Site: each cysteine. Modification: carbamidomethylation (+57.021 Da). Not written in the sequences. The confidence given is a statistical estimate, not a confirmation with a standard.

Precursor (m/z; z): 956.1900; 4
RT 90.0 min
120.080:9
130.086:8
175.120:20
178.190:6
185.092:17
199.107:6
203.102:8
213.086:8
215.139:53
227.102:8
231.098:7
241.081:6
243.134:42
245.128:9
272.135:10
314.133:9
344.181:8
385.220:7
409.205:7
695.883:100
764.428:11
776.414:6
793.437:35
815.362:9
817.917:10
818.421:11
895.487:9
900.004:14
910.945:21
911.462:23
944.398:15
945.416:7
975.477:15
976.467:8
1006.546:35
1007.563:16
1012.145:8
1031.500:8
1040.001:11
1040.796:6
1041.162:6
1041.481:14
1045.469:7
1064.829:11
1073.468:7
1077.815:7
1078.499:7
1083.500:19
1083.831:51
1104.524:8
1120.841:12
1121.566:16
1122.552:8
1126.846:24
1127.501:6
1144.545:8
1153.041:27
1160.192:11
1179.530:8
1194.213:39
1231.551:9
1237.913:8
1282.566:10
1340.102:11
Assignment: LETTEGASAQRDEEPEEEGEEDLRDGGVPFFINR
Probability: 99%
Modified residues: none; Formula: C160H245N45O64; Precursor error: +0.2 ppm; Share of listed intensity explained: 64%; Backbone bonds with an ion: 17 of 33; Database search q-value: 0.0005; Protein match: Tubulinyl-Tyr carboxypeptidase 1 (Vash1, Q8C1W1); Position in protein: 41-74; Observed mass: 3820.731 Da; Order not fixed by the main ion series: L1-E2, T4-E5, G6-A7, S8-Q10, D12-E14, G19-E20, E21-D22, L23-R24, G26-V28, P29-N33
Marked peaks: y1 175.12; y6 793.44; y9 1006.55; y10 1121.57; y12++ 695.88; y14++ 817.92; y16++ 910.95; y17++ 975.48; y18++ 1040.00; y19++ 1104.52; y20++ 1153.04; y24+++ 945.42; y27+++ 1040.80; y29+++ 1083.50; y31+++ 1160.19; b2 243.13; b3 344.18; b11 1144.55; y2-NH3 272.14; y3-NH3 385.22; y6-NH3 776.41; y18-NH3++ 1031.50; a2 215.14; int(TT-H2O) 185.09; int(EP-CO) 199.11; int(TT) 203.10; int(ET-H2O) 213.09; int(EP) 227.10; int(ET) 231.10; int(PF) 245.13; immonium F 120.08; y14++ isotope 818.42; y29+++ isotope 1083.83

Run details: The sample is from Mus musculus. The sample: strain: C57BL/6; material: primary cortical neurons (embryonic, 7 days in vitro); medium: neurobasal medium with B27; extract: N-terminal peptide enrichment (TAILS); fraction: fraction 2. Digest: trypsin. Instrument: LTQ Orbitrap, HCD.